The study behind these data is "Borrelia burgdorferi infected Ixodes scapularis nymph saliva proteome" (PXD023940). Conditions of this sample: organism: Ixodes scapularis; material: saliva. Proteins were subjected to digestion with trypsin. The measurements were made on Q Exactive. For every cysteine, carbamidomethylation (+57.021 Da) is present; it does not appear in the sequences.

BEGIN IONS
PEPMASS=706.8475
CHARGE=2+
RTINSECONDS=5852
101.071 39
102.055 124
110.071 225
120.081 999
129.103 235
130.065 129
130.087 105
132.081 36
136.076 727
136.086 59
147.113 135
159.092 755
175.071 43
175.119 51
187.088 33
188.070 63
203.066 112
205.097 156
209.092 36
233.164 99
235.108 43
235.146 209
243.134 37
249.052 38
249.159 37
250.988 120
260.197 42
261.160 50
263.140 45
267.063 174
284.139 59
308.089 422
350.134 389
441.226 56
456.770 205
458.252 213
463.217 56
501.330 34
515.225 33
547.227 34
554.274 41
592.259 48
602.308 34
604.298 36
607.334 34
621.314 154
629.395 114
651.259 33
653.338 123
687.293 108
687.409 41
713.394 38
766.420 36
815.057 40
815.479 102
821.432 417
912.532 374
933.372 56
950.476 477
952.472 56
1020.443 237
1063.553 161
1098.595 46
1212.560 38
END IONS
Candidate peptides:
#1 SDFLEISYPWR - low
#2 SDFIEISYPWR - low
Leucine and isoleucine cannot be told apart here.
Precursor neutral mass: 1411.680 Da
Assigned peaks, assuming the first: y1+ (175.119) | y3+ (458.252) | y4+ (621.314) | y6+ (821.432) | y7+ (950.476) | y8+ (1063.553) | b2+ (203.066) | b3+ (350.134) | b4+ (463.217) | b5+ (592.259) | y3-NH3+ (441.226) | a2+ (175.071) | internal FL-CO (233.164) | internal LE (243.134) | internal FL (261.160) | internal PW (284.139) | imm(E) (102.055) | imm(F) (120.081) | imm(Y) (136.076) | imm(W) (159.092)
Further peaks fit a co-eluting peptide: DGKGEAEFGEWPWQAAVLK/3 at m/z 706.68, with y1+ (147.113) | y2+ (260.197) | y6+ (629.395) | b7+ (687.293) | y7+ (815.479) | y8+ (912.532)